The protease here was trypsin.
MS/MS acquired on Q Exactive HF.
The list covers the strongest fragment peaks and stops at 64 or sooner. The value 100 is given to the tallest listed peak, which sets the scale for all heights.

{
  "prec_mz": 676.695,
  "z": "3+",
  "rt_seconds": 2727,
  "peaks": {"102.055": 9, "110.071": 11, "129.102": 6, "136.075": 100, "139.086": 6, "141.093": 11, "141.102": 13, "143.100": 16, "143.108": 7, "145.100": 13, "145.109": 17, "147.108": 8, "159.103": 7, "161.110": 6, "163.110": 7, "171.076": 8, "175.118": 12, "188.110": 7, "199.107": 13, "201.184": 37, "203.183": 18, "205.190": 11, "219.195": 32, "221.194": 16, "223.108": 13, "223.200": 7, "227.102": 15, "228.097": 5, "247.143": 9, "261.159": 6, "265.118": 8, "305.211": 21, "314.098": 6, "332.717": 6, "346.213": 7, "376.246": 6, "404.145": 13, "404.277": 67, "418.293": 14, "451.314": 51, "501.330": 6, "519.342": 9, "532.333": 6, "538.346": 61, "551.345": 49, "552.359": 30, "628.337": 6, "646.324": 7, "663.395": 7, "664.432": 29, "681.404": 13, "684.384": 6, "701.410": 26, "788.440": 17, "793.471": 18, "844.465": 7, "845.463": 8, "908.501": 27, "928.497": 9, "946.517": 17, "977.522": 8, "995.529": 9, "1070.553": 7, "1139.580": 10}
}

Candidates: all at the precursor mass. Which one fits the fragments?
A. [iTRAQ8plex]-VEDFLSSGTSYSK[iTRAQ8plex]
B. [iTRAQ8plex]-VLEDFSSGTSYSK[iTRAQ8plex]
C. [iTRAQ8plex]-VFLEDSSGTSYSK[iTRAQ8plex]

Pick C, [iTRAQ8plex]-VFLEDSSGTSYSK[iTRAQ8plex].

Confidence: secure
Peak assignments: 102.055 -> imm(E), 136.075 -> imm(Y), 261.159 -> internal FL, 305.211 -> whole tag, 404.277 -> b1, 451.314 -> y1, 538.346 -> y2, 551.345 -> b2, 664.432 -> b3, 684.384 -> y3-NH3, 701.410 -> y3, 788.440 -> y4, 793.471 -> b4, 908.501 -> b5, 928.497 -> y6-H2O, 946.517 -> y6, 977.522 -> b6-H2O, 995.529 -> b6, 1139.580 -> b8